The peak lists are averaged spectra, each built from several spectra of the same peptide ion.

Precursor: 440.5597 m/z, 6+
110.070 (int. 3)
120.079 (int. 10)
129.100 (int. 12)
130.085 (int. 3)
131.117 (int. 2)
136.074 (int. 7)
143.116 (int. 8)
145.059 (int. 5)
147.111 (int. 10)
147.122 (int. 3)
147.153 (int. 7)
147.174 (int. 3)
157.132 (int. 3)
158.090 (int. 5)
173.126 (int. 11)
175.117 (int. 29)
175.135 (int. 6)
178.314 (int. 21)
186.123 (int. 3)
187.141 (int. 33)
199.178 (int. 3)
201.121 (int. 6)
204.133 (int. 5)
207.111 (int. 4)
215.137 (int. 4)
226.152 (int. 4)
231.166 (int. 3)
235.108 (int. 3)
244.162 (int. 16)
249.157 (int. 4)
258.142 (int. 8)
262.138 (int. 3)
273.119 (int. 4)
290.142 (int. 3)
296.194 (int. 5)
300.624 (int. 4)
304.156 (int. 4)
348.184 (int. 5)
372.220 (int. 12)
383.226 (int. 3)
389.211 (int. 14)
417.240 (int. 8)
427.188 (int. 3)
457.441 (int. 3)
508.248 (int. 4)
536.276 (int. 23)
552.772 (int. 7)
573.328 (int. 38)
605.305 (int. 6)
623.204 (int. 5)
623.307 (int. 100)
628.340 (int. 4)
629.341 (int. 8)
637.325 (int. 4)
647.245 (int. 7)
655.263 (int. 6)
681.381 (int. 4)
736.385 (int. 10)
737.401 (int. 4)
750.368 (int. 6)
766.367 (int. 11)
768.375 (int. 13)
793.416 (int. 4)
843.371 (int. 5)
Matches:
  VTATYSLRDDGGLNVINKGYNPDR | 60%
  ISGAGIQESHVHDVTITKESPNYR | 10%
Annotated peaks (best match): y1 at 175.117, y2 at 290.142, b2 at 201.121, b5 at 536.276, b6 at 623.307, b7 at 736.385, y1-NH3 at 158.090, y2-NH3 at 273.119, y14-NH3^2 at 750.368, b6-H2O at 605.305, b10-H2O^2 at 552.772, a2 at 173.126, a3 at 244.162, immonium Y at 136.074, b7 isotope at 737.401

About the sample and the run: The sample originates from Escherichia coli. Fragmentation technique: HCD.